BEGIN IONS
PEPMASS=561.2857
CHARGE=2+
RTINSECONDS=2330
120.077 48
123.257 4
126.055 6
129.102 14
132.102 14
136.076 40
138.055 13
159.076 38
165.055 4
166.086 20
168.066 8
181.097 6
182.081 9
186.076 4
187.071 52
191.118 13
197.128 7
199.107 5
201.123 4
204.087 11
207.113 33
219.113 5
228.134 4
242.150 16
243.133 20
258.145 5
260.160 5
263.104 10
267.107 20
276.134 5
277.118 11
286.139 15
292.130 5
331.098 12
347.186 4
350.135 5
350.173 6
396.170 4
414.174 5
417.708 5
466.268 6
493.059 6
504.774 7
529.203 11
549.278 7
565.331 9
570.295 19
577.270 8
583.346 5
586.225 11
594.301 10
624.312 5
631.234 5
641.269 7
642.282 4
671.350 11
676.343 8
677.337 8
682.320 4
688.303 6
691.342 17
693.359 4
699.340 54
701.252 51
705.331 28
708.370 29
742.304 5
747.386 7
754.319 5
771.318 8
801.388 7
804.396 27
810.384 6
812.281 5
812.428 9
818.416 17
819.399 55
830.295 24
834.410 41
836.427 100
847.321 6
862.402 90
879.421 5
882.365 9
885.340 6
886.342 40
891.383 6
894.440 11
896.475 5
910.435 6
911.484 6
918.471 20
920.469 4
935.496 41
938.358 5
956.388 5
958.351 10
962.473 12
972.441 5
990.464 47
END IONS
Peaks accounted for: {"y1": 132.102, "y2": 260.160, "y5": 708.370, "y6": 836.427, "y7": 935.496, "b2": 187.071, "b3": 286.139, "b5": 570.295, "b6": 699.340, "b6^2+": 350.173, "b7": 862.402, "b8": 990.464, "y2-18": 242.150, "y2-17": 243.133, "y5-17": 691.342, "y6-18": 818.416, "y6-17": 819.399, "y7-17": 918.471, "b6-17": 682.320, "b8-18": 972.441, "a2": 159.076, "a3": 258.145, "a6": 671.350, "a7": 834.410, "a8": 962.473, "int VQ": 228.134, "int YQ": 292.130, "int QREY": 577.270, "immonium Y": 136.076}
Proposed sequence: DAVQREYQL
How sure: very strong
Modified residues: none | Molecular formula: C48H76N14O17 | Calculated mass: 1120.5513 Da | Explained intensity: 52% | Taxon: Homo sapiens

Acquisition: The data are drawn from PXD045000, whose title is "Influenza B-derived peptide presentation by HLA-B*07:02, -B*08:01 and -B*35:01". Organism(s): Homo sapiens. Conditions of this sample: strain: C1R.B*35:01; material: B-lymphoblastoid cells; genotype: transfected with HLA-B*35:01; treatment: uninfected; extract: HLA class I peptides immunopurified with W6/32 antibody; fraction: pool 4. A protease was not used on the sample before the peptides were measured. Note that the instrument was Q Exactive.